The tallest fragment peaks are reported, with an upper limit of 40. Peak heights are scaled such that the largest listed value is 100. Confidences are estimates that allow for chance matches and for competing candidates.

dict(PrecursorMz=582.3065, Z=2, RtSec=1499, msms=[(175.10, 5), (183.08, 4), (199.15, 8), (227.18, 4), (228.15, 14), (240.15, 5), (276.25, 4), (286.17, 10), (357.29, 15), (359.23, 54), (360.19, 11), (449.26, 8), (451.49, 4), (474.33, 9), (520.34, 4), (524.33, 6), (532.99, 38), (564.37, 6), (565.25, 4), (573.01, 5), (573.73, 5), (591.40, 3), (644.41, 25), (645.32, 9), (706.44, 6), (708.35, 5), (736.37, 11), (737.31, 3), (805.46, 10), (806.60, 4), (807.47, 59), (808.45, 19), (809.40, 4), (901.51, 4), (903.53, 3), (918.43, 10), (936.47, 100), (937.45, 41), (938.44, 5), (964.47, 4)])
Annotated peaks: 175.10 is y1, 359.23 is y3, 474.33 is y4, 644.41 is y6, 807.47 is y7, 936.47 is y8, 532.99 is y9^2+, 228.15 is b2, 357.29 is b3, 520.34 is b4, 805.46 is b7, 918.43 is y8-18, 360.19 is y3 isotope, 645.32 is y6 isotope, 806.60 is b7 isotope, 808.45 is y7 isotope, 937.45 is y8 isotope
Putative peptide: VKEYGIDPSR
Assignment confidence: near certain, 99%
Modifications: none; Calculated mass: 1162.5982 Da; Precursor mass error: +0.2 ppm; Share of listed intensity explained: 78%; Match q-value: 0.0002; Measured neutral mass: 1162.598 Da; Residues whose order the peaks leave open: G5-I6, P8-S9

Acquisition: The sample: organism: enrichment culture (Acetobacterium wieringae and Comamonas sp.); material: cells; medium: H2/bicarbonate minimal medium; treatment: no isoprene; time: 10 days. Proteins were subjected to digestion with trypsin. Which instrument and fragmentation? Orbitrap Fusion Lumos and HCD. Expect fragment mass errors of up to 0.5 m/z.